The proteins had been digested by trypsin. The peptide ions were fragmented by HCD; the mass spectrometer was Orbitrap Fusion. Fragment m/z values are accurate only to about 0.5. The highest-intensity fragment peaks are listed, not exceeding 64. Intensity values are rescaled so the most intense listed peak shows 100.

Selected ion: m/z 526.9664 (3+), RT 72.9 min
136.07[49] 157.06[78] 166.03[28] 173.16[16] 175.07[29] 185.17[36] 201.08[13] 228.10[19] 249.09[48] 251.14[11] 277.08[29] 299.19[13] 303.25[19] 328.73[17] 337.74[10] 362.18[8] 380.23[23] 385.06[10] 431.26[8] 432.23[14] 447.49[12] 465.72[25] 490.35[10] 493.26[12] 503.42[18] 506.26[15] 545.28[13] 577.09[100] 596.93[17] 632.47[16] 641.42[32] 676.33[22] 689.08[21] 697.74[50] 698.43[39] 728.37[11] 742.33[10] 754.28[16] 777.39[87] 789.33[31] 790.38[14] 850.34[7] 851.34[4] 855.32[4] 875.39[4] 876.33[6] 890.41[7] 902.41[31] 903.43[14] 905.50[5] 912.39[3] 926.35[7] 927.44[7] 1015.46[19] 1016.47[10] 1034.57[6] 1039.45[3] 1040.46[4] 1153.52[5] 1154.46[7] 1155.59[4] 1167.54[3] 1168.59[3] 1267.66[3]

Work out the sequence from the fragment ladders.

Precursor: m/z 526.9664; charge: 3+; neutral mass: 1577.877 Da.

y ladder, read from the C-terminal end, beginning with water plus a proton (19.018):
y1 175.07: +156.05 = R
y2 303.25: +128.18 = K/Q
y3 432.23: +128.98 = E
y4 545.28: +113.05 = L/I
y6 789.33: +244.05 = possibly D + E, or F + P, or L/I + M, or M(+15.99) + P
y7 902.41: +113.08 = L/I
y8 1015.46: +113.05 = L/I
From the final y ion to the whole peptide (MH+): 563.42 = residues not identified by this step

The b ions, taken from the N-terminus, build up from a proton (1.007):
b2 185.17: +184.16 = possibly A + L/I, or P + S
b? 905.50: +720.33 = residues not identified by this step
b? 1034.57: +129.07 = E

Between the cleavages of b 185.17 and y 1015.46, by the precursor mass: 379.26 = residues not identified by this step
Between the cleavages of b 905.50 and y 789.33, by the precursor mass: 114.94 = D

Putting the steps together: [184.16][379.26]LLDELE(K/Q)R. This is not a full sequence. L is written for L/I.

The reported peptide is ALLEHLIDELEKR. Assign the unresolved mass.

Gap 184.16 -> AL (184.121)
Gap 379.26 -> LEH (379.186)
Whole peptide: calculated 1577.878 Da, measured 1577.877.

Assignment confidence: very strong, 99%
What each peak is: y1 = 175.07, y2 = 303.25, y3 = 432.23, y4 = 545.28, y5(2+) = 337.74, y6 = 789.33, y7 = 902.41, y8 = 1015.46, y9(2+) = 577.09, y9(3+) = 385.06, y10(2+) = 641.42, y11(2+) = 697.74, y11(3+) = 465.72, y12(2+) = 754.28, y12(3+) = 503.42, b2 = 185.17, b8 = 905.50, b9 = 1034.57, y10-H2O(2+) = 632.47, a2 or y1-H2O = 157.06, y7 iso1 = 903.43, y8 iso1 = 1016.47